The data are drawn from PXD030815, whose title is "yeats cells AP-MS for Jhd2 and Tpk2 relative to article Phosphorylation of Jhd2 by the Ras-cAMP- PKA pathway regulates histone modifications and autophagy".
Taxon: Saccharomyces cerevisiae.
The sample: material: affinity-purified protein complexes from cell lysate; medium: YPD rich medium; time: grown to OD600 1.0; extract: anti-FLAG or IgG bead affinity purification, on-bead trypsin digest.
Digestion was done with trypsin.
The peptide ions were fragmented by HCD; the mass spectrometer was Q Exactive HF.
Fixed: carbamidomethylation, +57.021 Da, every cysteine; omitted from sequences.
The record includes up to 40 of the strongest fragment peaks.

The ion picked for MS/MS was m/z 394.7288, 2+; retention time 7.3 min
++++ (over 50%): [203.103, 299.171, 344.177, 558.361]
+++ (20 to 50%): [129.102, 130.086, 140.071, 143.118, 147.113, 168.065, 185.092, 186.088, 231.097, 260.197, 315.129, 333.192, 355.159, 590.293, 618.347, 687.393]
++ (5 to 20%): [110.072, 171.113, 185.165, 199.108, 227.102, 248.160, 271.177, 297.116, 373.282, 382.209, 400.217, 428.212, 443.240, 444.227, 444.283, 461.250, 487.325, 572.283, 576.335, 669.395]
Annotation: 129.102 (y1-H2O), 130.086 (y1-NH3), 147.113 (y1), 203.103 (a2), 231.097 (b2), 260.197 (y2), 299.171 (int(ANI)), 315.129 (int(EAN)), 373.282 (y3), 428.212 (int(EANI)), 487.325 (y4), 558.361 (y5), 669.395 (y6-H2O), 687.393 (y6)
Best match: TEANIIK
Estimated probability: 99%
Mods: none | Formula: C34H61N9O12 | Calculated mass: 787.4440 Da | Mass error: -1.2 ppm | Explained intensity: 49% | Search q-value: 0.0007 | Precursor neutral mass: 787.443 Da | Termini: one end was not made by the enzyme | Order not shown by the fragments: none